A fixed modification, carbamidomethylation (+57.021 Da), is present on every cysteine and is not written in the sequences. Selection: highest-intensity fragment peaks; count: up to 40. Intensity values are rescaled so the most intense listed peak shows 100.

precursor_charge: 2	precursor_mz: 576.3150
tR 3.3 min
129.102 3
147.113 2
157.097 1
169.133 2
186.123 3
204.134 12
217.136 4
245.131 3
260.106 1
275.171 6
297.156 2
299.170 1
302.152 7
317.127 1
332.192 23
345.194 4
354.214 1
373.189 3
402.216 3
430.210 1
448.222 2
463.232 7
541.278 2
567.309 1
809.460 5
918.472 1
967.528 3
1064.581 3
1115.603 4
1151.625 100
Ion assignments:
  147.113 y1 +K
  809.460 y8
  967.528 y10 +GT
  1064.581 y11 +P
  918.472 b10
  129.102 y1-18
  157.097 a2
  567.309 parent-18^2+
Call: SPGTPRPPGASK
P(correct): 0.90
Modified residues: none
Calculated mass: 1150.6095 Da
Error: +5.2 ppm
Share of listed intensity explained: 9%
Cleavages seen: 5 of 11
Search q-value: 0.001
Neutral mass: 1150.615 Da

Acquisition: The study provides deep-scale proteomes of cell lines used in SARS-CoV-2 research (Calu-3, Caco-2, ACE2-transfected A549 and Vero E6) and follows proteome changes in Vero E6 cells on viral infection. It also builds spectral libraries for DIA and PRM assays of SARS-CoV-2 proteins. Digestion protease: trypsin. Acquisition was done on Orbitrap Fusion Lumos.